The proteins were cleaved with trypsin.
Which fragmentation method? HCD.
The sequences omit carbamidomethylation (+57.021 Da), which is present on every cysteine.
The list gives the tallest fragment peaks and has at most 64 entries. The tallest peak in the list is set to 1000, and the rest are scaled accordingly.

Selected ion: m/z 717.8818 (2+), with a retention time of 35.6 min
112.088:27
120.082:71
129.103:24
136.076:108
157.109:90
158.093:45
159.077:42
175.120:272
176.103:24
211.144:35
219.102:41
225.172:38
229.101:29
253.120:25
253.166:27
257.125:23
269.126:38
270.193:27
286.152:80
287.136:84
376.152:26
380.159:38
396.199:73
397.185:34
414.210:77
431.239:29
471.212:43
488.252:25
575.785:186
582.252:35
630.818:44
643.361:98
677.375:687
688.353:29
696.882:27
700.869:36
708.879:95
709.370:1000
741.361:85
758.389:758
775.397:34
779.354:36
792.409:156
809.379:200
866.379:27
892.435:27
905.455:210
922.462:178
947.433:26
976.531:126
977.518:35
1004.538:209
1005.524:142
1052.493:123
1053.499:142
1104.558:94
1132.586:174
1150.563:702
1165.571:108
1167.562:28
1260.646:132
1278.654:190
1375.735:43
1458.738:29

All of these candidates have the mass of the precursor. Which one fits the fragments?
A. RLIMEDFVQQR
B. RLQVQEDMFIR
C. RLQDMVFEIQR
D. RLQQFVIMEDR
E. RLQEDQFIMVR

Which one? A, RLIMEDFVQQR. How many b and y ions does each candidate match? 15 for A, 6 for B, 7 for C, 6 for D and 6 for E.

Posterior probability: 99%
What each peak is:
mz,ion
112.09,imm(R-NH3)
120.08,imm(F)
157.11,y1-H2O
158.09,y1-NH3
175.12,y1
253.17,b2-NH3
257.13,int QQ
270.19,b2
286.15,y2-NH3
414.21,y3-NH3
431.24,y3
630.82,b10 2+
643.36,b5
677.38,y5
708.88,precursor-H2O 2+
709.37,precursor-NH3 2+
741.36,b6-NH3
758.39,b6
792.41,y6
905.46,b7
976.53,a8
1004.54,b8
1052.49,y8
1053.50,y8 isotope
1132.59,b9
1165.57,y9
1260.65,b10
1278.65,y10